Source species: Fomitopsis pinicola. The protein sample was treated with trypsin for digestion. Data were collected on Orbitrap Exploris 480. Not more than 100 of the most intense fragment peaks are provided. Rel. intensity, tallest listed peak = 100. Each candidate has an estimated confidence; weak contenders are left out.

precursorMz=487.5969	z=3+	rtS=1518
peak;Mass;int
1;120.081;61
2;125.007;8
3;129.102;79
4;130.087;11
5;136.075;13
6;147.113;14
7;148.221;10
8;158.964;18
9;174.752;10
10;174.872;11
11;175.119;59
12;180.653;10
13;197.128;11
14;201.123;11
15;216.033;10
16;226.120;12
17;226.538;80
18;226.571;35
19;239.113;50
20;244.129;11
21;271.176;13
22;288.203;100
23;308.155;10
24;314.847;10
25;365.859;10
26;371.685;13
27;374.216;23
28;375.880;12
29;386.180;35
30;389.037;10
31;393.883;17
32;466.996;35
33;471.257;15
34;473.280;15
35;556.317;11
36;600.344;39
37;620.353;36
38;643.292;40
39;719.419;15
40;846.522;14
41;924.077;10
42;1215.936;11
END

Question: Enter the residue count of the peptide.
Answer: 12 amino acid residues.

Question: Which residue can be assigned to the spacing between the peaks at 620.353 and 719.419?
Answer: Observed 99.066, residue mass 99.068, matched to valine (V).

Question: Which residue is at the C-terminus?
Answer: Arginine [R].

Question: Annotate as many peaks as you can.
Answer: y1 175.119, y3 374.216, y4 473.280, y5 620.353, y6 719.419, y9^2 556.317, b5 643.292, b6^2 371.685, Imm-F 120.081

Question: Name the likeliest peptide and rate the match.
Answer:
- FSDRHVVFVAQR	almost certain, 99%

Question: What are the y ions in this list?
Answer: y1, y3, y4, y5, y6 and y9.

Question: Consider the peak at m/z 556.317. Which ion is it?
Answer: The ion observed at m/z 556.317 is y9^2. It represents the last 9 residues (RHVVFVAQR), charge 2+.

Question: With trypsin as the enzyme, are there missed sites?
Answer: Yes, 1: after R4.

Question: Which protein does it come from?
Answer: 40S ribosomal protein S7 (DAEQUDRAFT_724141, A0A165S6U2, Daedalea quercina), residues 90 to 101; number of other genes with the same peptide: 1.